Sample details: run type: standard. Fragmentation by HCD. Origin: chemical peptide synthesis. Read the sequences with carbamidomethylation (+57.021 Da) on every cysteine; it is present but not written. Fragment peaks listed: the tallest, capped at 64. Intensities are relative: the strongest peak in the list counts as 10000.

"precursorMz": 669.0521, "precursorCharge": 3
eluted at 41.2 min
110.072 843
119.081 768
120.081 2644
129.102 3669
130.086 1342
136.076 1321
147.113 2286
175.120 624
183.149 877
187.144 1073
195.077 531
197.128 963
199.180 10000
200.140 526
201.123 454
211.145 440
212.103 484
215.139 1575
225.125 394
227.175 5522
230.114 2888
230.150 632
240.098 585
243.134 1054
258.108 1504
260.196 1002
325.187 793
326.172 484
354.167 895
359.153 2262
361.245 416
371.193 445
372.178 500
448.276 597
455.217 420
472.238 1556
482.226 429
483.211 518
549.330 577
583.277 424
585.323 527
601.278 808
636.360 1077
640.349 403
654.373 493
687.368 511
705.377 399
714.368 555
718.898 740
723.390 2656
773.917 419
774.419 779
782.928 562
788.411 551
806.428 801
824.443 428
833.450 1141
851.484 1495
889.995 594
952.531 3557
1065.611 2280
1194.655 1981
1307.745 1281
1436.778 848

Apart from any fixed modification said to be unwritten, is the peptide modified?
No modification to report.

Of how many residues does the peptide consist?
18 residues.

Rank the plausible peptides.
ILITQELEITKSSTSTIK - 99%

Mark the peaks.
199.180 a2 | 227.175 b2 | 129.102 y1-H2O | 952.531 y9 | 230.114 int(TQ) | 723.390 y7 | 147.113 y1 | 1065.611 y10 | 1194.655 y11 | 215.139 int(IT) | 472.238 int(ITQE) | 258.108 int(QE) | 851.484 y8 | 130.086 y1-NH3 | 1307.745 y12 | 833.450 y15++ | 636.360 y6 | 187.144 int(IT-CO) | 243.134 int(EL) | 260.196 y2 | 197.128 int(IT-H2O) | 354.167 int(ELE-H2O) | 1436.778 y13 | 774.419 y14-NH3++ | 718.898 y13++ | 230.150 int(TK) | 448.276 y4 | 889.995 y16++ | 240.098 int(QE-H2O) | 549.330 y5 | 782.928 y14++ | 372.178 int(ELE) | 654.373 y12++ | 212.103 int(TQ-H2O) | 371.193 int(QEL) | 824.443 y15-H2O++ | 773.917 y14-H2O++ | 361.245 y3 | 705.377 y7-H2O | 225.125 int(EL-H2O)

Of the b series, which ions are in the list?
b2.

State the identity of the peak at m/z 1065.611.
That's y10 at m/z 1065.611, in other words the last 10 residues (ITKSSTSTIK), charge 1+.